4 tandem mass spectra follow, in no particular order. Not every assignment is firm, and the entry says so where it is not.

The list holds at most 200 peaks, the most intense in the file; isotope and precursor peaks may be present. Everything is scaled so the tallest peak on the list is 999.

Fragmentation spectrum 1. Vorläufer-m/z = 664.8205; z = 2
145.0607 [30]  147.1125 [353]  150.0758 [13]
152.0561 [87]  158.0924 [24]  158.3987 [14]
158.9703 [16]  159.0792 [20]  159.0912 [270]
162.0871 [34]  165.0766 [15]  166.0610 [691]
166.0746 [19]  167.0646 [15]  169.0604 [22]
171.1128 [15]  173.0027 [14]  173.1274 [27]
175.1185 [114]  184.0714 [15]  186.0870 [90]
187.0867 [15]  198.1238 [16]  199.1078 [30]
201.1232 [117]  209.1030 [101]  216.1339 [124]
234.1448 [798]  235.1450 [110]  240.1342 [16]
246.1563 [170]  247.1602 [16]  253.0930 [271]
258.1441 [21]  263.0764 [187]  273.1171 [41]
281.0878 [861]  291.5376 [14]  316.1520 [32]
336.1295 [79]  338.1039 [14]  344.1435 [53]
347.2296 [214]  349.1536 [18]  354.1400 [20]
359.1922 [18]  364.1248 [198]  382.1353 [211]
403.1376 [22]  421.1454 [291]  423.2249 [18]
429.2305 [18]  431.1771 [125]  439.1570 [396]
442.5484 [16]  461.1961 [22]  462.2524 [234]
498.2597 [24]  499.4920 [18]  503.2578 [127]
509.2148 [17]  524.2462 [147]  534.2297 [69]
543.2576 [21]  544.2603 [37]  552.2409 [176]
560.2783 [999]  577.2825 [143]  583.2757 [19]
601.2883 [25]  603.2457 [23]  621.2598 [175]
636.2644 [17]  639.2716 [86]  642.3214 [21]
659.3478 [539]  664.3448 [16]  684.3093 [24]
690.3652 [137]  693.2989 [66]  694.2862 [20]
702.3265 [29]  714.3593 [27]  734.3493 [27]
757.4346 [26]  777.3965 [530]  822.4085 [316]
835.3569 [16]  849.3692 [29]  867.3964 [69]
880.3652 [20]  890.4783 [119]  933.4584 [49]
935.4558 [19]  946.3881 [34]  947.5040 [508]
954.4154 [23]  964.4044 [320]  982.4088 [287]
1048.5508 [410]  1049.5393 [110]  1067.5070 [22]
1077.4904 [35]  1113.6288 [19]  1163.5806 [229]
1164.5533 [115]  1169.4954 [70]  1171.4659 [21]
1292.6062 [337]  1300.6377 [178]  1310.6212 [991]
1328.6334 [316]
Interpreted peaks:
147.11 y1
166.06 b1
167.06 b1 iso1
171.11 internal-GL
173.13 internal-LS-28
201.12 internal-LS
216.13 y2-18
234.14 y2
240.13 internal-GLS-18
253.09 a2
258.14 internal-GLS
263.08 b2-18
281.09 b2
316.15 internal-SLD
344.14 internal-LDD
347.23 y3
354.14 a3
359.19 internal-TGLS
364.12 b3-18
382.14 b3
421.15 b4-18
429.23 internal-LSLD
431.18 internal-SLDD
439.16 b4
462.25 y4
524.25 a5
534.23 b5-18
552.24 b5
577.28 y5
621.26 b6-18
639.27 b6
690.37 y6
734.35 b7-18
777.40 y7
849.37 b8-18
890.48 y8
947.50 y9
954.42 a9
964.40 b9-18
982.41 b9
1048.55 y10
1077.49 b10-18
1163.58 y11
1328.63 p
Putative peptide: [+27.9949]-HDTGLSLDDISK
How sure: fairly confident
PTMs: formylation on the N-terminus
Calculated mass: 1327.6256 Da
Precursor error: +0.7 ppm
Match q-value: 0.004
Protein match: Pyruvate carboxylase 1 (pyc-1, O17732)

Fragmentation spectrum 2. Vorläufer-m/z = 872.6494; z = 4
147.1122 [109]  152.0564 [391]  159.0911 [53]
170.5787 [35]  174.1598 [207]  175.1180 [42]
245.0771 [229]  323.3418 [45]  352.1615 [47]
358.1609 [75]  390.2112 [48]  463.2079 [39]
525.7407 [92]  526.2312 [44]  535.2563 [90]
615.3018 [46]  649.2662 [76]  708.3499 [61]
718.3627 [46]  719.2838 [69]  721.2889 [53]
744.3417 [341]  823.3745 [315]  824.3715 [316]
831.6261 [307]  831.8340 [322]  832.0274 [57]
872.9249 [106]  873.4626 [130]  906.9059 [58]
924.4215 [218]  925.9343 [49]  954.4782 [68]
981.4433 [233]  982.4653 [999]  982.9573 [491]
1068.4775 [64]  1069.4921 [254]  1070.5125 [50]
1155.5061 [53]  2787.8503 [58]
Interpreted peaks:
147.11 y1
159.09 imm. W
245.08 b2
352.16 internal-HVD
358.16 b3
390.21 y3
525.74 y10-18^2+
526.23 y10-17^2+
535.26 b9^2+
615.30 b5
708.35 y6
744.34 b6
823.37 y7
824.37 b7-17
924.42 y8
954.48 b8
981.44 y9
982.47 b17^2+
1068.48 y10
1155.51 y11
Putative peptide: DEIKEEPIDVDISEHVDPNTGSSGTN[+0.9840]GNFGWK
How sure: fairly confident
PTMs: deamidation on N26
Calculated mass: 3486.5699 Da
Precursor error: -0.4 ppm
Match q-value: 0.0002
Protein match: RRM domain-containing protein (rbm-25, H2L2D0)

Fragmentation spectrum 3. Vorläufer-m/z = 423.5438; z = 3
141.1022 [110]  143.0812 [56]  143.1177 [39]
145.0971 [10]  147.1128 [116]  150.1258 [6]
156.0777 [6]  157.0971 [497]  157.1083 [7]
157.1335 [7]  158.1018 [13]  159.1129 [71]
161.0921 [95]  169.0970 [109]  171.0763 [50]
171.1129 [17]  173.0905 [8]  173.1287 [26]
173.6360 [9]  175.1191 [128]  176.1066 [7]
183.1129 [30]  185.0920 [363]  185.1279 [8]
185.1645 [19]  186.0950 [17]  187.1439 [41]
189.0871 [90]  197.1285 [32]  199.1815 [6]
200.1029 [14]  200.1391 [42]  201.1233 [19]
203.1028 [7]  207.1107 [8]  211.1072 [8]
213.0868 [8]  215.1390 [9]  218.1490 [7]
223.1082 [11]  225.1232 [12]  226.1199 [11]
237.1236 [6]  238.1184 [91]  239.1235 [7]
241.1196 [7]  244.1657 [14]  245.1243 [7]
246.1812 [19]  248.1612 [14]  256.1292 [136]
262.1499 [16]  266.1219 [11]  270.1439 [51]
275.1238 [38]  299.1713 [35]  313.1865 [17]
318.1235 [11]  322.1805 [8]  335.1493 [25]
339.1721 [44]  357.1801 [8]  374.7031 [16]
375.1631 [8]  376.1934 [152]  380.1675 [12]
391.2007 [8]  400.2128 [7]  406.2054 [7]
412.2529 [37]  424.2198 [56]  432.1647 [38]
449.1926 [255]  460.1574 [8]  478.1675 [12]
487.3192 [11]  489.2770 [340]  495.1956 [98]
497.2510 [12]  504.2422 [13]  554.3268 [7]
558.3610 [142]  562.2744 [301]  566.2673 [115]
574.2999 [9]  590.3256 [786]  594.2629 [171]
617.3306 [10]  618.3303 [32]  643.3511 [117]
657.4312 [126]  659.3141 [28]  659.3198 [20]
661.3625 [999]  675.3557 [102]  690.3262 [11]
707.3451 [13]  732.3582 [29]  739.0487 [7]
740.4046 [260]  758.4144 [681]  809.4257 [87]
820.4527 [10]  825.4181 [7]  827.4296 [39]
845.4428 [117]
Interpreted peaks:
157.11 y1-18
175.12 y1
318.12 y2-17
335.15 y2
432.16 y3-17
449.19 y3
478.17 b4-17
495.20 b4
562.27 y4
566.27 a5
594.26 b5
675.36 y5
690.33 b6-17
707.35 b6
Putative peptide: NN[+0.9840]HQVLINC[+57.0215]R
How sure: tentative
Also possible: N[+0.9840]NHQVLINC[+57.0215]R, doubtful; NNHQ[+0.9840]VLINC[+57.0215]R, doubtful
Protein match: Probable small nuclear ribonucleoprotein Sm D2 (snr-4, Q18786)

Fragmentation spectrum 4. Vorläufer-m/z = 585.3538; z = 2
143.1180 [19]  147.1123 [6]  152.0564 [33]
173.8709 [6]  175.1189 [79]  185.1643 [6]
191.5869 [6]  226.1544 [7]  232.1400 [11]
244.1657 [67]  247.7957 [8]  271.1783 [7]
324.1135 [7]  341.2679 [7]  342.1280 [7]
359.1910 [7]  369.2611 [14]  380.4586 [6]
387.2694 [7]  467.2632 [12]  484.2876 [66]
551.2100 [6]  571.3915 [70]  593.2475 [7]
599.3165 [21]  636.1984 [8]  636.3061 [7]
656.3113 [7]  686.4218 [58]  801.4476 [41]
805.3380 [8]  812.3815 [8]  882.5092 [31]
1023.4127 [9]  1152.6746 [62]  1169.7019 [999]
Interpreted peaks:
175.12 y1
271.18 y2-17
341.27 a3
369.26 b3
467.26 b4-17
484.29 b4
571.39 y5
599.32 b5
686.42 y6
801.45 y7
882.51 b8
1169.70 p
Putative peptide: RLVN[+0.9840]DGLIIR
How sure: confident
PTMs: deamidation on N4
Calculated mass: 1168.6928 Da
Precursor error: +0.2 ppm
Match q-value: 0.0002
Protein match: Large ribosomal subunit protein eL19 (rpl-19, O02639)

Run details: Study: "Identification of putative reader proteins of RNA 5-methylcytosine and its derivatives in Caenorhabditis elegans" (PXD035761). The sample was prepared from Caenorhabditis elegans. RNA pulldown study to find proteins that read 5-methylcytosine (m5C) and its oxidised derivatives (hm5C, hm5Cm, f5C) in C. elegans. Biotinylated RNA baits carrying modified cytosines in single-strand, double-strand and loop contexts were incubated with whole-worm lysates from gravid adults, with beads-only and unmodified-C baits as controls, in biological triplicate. Whole-worm lysate pulldown with biotinylated modified RNA baits; TCEP reduction, iodoacetamide alkylation, Lys-C/trypsin digestion, C18 desalting; nano RP-LC (50 cm EASY-Spray C18, 4 h gradient) on Q Exactive, DDA top-15 HCD; MaxQuant, iBAQ. Proteins were digested with trypsin. Instrument: Q Exactive. Fragment peaks have been charge-reduced to 1+ wherever their charge could be determined.